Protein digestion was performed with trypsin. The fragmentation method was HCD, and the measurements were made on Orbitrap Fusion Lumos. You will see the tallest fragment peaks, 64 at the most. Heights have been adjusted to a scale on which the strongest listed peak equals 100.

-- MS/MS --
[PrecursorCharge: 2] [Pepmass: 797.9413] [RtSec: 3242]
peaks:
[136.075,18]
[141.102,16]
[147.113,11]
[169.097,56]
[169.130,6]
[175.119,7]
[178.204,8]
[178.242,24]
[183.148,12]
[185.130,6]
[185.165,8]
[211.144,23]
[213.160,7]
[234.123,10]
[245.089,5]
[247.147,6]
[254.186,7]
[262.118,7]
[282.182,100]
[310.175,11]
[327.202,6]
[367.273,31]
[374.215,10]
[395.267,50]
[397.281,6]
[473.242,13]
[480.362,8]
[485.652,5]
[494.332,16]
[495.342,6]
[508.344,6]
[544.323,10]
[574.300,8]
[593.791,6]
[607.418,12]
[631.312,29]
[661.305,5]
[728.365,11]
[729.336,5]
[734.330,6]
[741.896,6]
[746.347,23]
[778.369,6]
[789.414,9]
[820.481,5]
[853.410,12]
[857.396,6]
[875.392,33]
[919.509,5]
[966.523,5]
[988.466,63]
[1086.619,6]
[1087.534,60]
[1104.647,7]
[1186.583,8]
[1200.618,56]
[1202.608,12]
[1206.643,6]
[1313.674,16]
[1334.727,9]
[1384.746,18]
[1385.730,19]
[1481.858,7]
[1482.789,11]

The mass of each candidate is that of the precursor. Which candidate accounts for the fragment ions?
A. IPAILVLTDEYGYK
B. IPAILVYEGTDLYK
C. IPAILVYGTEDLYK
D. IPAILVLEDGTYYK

D.

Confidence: secure
Marked peaks: b(3) at 282.182; y(8) at 988.466; y(9) at 1087.534; int. PA at 169.097; y(10) at 1200.618; b(4) at 395.267; y(7) at 875.392; a(4) at 367.273; y(5) at 631.312; b(2) at 211.144; y(6) at 746.347; y(12) at 1384.746; immonium Y at 136.075; int. PAILV at 494.332; int. PA-CO at 141.102; y(3) at 473.242; a(2) at 183.148; b(6) at 607.418; y(2) at 310.175; y(1) at 147.113; parent-NH3 2+ at 789.414; int. LV-CO at 185.165; int. LV at 213.160; b(11)-H2O at 1104.647; a(3) at 254.186; b(5) at 508.344; int. AI at 185.130; int. AILV at 397.281